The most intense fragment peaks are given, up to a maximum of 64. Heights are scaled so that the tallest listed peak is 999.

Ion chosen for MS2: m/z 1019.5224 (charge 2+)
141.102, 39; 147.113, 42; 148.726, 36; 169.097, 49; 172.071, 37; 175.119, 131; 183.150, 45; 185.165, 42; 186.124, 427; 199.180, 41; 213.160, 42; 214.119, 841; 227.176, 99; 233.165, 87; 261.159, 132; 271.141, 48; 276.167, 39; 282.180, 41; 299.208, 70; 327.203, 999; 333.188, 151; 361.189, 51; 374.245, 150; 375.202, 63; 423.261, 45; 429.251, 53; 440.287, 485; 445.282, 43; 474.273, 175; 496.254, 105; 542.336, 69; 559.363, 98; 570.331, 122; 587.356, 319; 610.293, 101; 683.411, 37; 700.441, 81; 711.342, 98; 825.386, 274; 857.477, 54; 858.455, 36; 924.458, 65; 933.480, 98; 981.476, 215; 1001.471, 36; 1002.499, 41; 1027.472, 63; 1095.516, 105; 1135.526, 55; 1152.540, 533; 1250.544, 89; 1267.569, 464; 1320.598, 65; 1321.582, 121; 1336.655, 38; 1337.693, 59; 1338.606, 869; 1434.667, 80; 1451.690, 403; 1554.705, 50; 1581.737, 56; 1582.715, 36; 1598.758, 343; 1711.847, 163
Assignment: NVILFIADGNGVNTNYGTR [high, 99%]
Formula: C89H140N26O29
Measured neutral mass: 2037.030 Da
Residues whose order the peaks leave open: N1-V2
Interpreted peaks:
| m/z | ion |
|---|---|
| 172.071 | internal-GN |
| 175.119 | y1 |
| 185.165 | internal-VI-CO |
| 186.124 | a2 |
| 199.180 | internal-IL-CO |
| 213.160 | internal-VI |
| 214.119 | b2 |
| 227.176 | internal-IL |
| 233.165 | internal-LF-CO |
| 261.159 | internal-LF |
| 271.141 | internal-NGV |
| 276.167 | y2 |
| 299.208 | a3 |
| 327.203 | b3 |
| 333.188 | y3 |
| 374.245 | internal-ILF |
| 423.261 | b4-NH3 |
| 440.287 | b4 |
| 445.282 | internal-LFIA |
| 496.254 | y4 |
| 559.363 | a5 |
| 570.331 | b5-NH3 |
| 587.356 | b5 |
| 610.293 | y5 |
| 683.411 | b6-NH3 |
| 700.441 | b6 |
| 711.342 | y6 |
| 825.386 | y7 |
| 924.458 | y8 |
| 981.476 | y9 |
| 1095.516 | y10 |
| 1152.540 | y11 |
| 1250.544 | y12-NH3 |
| 1267.569 | y12 |
| 1320.598 | y13-H2O |
| 1321.582 | y13-NH3 |
| 1338.606 | y13 |
| 1434.667 | y14-NH3 |
| 1451.690 | y14 |
| 1581.737 | y15-NH3 |
| 1598.758 | y15 |
| 1711.847 | y16 |

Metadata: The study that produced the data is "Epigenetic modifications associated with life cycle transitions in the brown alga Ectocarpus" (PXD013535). The biological material was derived from Ectocarpus siliculosus. Sample conditions: strain: Ec32; material: histones from isolated nuclei; extract: acid-extracted histones, SDS-PAGE gel band, protease digest. Digested with trypsin. Spectra from Q Exactive HF-X, fragmentation method HCD.